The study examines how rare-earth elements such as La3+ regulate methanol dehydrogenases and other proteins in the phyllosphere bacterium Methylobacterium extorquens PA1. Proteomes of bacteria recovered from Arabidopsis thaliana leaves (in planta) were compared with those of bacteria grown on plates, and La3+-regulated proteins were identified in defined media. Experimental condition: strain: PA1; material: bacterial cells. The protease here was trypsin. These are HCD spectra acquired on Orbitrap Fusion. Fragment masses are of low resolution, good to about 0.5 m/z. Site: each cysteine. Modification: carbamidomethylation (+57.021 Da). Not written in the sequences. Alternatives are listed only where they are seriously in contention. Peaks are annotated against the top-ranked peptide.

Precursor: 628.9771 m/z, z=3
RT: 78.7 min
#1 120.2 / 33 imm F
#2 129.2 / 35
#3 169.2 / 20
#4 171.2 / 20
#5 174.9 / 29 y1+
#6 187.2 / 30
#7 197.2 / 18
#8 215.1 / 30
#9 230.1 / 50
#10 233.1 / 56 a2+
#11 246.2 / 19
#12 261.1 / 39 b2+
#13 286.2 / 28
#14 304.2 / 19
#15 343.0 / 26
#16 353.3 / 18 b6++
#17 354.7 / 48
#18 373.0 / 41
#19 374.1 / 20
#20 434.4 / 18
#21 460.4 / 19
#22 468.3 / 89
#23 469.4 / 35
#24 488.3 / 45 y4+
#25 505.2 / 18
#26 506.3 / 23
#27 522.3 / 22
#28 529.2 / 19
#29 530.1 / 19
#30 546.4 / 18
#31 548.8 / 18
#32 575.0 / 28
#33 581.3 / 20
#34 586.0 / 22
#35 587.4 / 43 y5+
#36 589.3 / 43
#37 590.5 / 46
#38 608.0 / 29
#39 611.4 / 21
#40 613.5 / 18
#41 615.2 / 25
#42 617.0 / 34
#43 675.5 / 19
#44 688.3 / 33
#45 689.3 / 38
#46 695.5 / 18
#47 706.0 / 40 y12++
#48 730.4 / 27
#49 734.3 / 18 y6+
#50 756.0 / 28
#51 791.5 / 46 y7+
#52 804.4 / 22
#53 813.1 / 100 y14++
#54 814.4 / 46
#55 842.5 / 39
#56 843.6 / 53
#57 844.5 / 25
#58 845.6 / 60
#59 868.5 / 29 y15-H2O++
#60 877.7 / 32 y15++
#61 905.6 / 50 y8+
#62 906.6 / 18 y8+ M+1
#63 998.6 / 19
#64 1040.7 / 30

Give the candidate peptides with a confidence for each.
MELTDDFKNGFVEALR
Certainty: 0.99

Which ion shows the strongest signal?
What appears at m/z 813.1 is y14++, namely the last 14 residues (LTDDFKNGFVEALR), charge 2+.

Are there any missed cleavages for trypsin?
Missed cleavage count: 1; located after K8.

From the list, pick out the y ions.
y1, y4, y5, y6, y7, y8, y12, y14 and y15.

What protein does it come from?
LPS-assembly protein LptD (lptD, A0A1P8QQM9), residues 129 to 144.